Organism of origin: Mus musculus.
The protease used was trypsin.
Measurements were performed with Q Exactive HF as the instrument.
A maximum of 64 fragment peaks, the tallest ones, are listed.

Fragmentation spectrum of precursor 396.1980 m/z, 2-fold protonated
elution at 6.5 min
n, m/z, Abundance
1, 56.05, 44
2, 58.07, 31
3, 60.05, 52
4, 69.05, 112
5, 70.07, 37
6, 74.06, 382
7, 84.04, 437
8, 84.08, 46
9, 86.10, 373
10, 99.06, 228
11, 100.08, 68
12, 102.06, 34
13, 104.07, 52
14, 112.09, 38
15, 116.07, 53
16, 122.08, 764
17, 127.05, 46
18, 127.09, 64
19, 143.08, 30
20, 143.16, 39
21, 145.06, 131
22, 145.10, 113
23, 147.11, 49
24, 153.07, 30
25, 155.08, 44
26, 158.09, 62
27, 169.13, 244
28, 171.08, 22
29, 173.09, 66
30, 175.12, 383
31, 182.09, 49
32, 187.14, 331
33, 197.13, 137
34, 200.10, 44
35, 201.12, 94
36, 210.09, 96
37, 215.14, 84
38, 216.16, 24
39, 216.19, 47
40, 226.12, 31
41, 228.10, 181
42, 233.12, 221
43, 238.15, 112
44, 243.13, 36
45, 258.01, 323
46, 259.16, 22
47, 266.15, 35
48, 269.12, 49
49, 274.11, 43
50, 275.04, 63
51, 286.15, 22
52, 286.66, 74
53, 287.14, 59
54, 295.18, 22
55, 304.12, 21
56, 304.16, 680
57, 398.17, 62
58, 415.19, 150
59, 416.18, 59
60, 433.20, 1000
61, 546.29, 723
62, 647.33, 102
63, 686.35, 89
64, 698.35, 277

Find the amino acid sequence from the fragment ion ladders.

The 2+ precursor at m/z 396.1980 corresponds to a neutral mass of 790.381 Da.

Here is the y series, read from the C-terminus and starting from water plus a proton (19.018):
y1 175.12: +156.10 = R
y2 304.16: +129.04 = E
y3 433.20: +129.04 = E
y4 546.29: +113.09 = L/I
y5 647.33: +101.04 = T
Step from the last y ion to MH+: 144.06 = perhaps G + S (order unknown)

Combined: {144.06}TLEER. These steps give only the mass of each gap. L = Leu or Ile.

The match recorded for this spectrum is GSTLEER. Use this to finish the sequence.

Gap 144.06 -> GS (144.053)
Peptide mass: 790.382 Da (calculated).

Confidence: strong, 95%
Fragment matches:
| m/z | ion |
|---|---|
| 175.12 | y1 |
| 304.16 | y2 |
| 433.20 | y3 |
| 546.29 | y4 |
| 647.33 | y5 |
| 145.06 | b2 |
| 158.09 | y1-NH3 |
| 286.15 | y2-H2O |
| 287.14 | y2-NH3 |
| 415.19 | y3-H2O |
| 127.05 | b2-H2O |
| 228.10 | b3-H2O |
| 187.14 | int. TL-CO |
| 197.13 | int. TL-H2O |
| 215.14 | int. TL |
| 243.13 | int. LE |
| 60.05 | imm(S) |
| 74.06 | imm(T) |
| 84.04 | imm(E-H2O) |
| 86.10 | imm(L/I) |
| 102.06 | imm(E) |
| 112.09 | imm(R-NH3) |